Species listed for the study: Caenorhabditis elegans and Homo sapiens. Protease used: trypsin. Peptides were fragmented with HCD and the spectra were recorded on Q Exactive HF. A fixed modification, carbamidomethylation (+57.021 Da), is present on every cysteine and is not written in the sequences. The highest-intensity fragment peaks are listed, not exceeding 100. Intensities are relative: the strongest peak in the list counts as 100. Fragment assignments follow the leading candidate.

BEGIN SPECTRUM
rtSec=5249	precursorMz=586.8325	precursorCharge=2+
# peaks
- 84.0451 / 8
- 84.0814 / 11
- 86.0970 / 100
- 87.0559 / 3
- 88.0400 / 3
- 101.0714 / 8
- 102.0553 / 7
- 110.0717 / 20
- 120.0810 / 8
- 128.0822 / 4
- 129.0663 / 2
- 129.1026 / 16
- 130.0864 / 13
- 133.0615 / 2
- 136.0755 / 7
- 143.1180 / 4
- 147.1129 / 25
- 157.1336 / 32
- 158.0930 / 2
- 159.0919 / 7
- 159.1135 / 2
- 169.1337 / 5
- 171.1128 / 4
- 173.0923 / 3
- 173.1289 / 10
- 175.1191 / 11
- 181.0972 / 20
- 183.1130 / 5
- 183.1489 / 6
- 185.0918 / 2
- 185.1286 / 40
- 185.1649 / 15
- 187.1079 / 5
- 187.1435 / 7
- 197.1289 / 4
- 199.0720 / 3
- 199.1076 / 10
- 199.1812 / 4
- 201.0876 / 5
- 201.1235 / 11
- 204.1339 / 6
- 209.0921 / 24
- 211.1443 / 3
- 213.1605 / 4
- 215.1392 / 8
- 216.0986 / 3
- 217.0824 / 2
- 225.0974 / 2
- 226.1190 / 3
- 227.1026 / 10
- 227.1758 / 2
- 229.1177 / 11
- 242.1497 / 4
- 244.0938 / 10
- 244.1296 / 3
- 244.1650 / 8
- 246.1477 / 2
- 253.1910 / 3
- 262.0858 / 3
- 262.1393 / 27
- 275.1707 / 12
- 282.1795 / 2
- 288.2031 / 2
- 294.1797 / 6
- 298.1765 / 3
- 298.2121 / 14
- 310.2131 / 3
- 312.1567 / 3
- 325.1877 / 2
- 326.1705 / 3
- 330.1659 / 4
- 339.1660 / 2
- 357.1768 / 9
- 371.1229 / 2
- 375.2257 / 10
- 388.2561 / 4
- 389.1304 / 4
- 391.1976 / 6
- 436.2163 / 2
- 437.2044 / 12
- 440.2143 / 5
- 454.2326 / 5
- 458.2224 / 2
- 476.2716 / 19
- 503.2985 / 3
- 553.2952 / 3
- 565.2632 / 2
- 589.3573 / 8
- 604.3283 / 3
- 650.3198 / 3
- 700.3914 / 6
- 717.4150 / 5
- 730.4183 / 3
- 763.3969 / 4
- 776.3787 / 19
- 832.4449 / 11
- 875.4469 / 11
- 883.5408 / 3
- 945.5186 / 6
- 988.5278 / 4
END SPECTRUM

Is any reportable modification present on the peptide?
None.

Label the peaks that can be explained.
86.0970 [immonium L/I] | 185.1286 [b2] | 157.1336 [a2] | 147.1129 [y1] | 776.3787 [y8] | 129.1026 [y1-H2O] | 298.2121 [b3] | 130.0864 [y1-NH3] | 275.1707 [y3] | 875.4469 [y9] | 84.0814 [immonium K-NH3] | 84.0451 [immonium E-H2O] | 102.0553 [immonium E] | 204.1339 [y2] | 187.1079 [y2-NH3] | 988.5278 [y10] | 330.1659 [internal SEI] | 389.1304 [internal GDSE] | 242.1497 [internal IAG] | 388.2561 [y4] | 312.1567 [internal SEI-H2O] | 604.3283 [y6] | 88.0400 [immonium D]

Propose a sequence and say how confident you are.
ALLVGDSEIAGK [99%]
Probably co-isolated: EPLDQITIDK, charge 2, m/z 586.31; its peaks: 227.1026 [b2] | 262.1393 [y2] | 375.2257 [y3] | 476.2716 [y4] | 589.3573 [y5] | 717.4150 [y6] | 832.4449 [y7] | 945.5186 [y8]